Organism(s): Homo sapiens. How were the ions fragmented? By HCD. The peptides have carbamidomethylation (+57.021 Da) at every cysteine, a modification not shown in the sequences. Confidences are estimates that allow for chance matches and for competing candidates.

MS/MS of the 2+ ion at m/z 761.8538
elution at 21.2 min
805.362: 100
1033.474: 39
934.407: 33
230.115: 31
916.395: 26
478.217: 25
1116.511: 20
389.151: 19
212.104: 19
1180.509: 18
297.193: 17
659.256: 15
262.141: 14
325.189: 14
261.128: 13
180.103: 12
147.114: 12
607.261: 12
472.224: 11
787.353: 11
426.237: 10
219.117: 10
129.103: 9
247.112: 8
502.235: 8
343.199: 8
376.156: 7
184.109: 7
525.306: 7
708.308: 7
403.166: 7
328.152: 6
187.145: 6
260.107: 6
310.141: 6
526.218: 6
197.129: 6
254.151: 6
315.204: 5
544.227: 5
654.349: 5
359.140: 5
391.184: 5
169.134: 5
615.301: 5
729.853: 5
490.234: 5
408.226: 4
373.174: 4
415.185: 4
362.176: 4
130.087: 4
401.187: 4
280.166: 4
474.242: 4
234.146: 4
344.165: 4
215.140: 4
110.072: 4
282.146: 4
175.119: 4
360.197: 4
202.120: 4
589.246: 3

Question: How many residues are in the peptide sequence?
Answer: It has 14 residues.

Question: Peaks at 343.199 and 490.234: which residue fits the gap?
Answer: Delta = 147.035; match: methionine (M) with oxidation (residue mass 147.035).

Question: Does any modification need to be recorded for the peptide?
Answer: Yes, the peptide bears oxidation on M5.

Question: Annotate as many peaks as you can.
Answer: 147.114 [y_1 +K] | 262.141 [y_2 +D] | 391.184 [y_3 +E] | 478.217 [y_4 +S] | 607.261 [y_5 +E] | 708.308 [y_6 +T] | 805.362 [y_7 +P] | 934.407 [y_8 +E] | 1033.474 [y_9 +V] | 1180.509 [y_10 +M[Oxidation]] | 230.115 [b_3 +AGT] | 343.199 [b_4 +L] | 490.234 [b_5 +M[Oxidation]] | 129.103 [y_1-H2O] | 130.087 [y_1-NH3] | 373.174 [y_3-H2O] | 589.246 [y_5-H2O] | 787.353 [y_7-H2O] | 916.395 [y_8-H2O] | 1116.511 [y_10-CH4SO] | 212.104 [b_3-H2O] | 325.189 [b_4-H2O] | 426.237 [b_5-CH4SO] | 472.224 [b_5-H2O] | 525.306 [b_6-CH4SO] | 654.349 [b_7-CH4SO] | 202.120 [a_3] | 315.204 [a_4] | 729.853 [parent-CH4SO^2] | 187.145 [int(TL-CO)] | 197.129 [int(TL-H2O)] | 215.140 [int(TL)] | 219.117 [int(M[Oxidation]V-CO)] | 247.112 [int(M[Oxidation]V)] | 261.128 [int(LM[Oxidation])] | 310.141 [int(EPT-H2O)] | 328.152 [int(EPT)] | 344.165 [int(TLM[Oxidation]-H2O)] | 360.197 [int(LM[Oxidation]V)] | 362.176 [int(TLM[Oxidation])] | 376.156 [int(M[Oxidation]VE)] | 415.185 [int(PTES)] | 544.227 [int(PTESE)] | 659.256 [int(PTESED)]

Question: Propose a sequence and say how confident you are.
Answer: {"AGTLM[Oxidation]VEPTESEDK": "confident, 99%"}

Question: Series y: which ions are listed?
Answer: y1, y2, y3, y4, y5, y6, y7, y8, y9 and y10.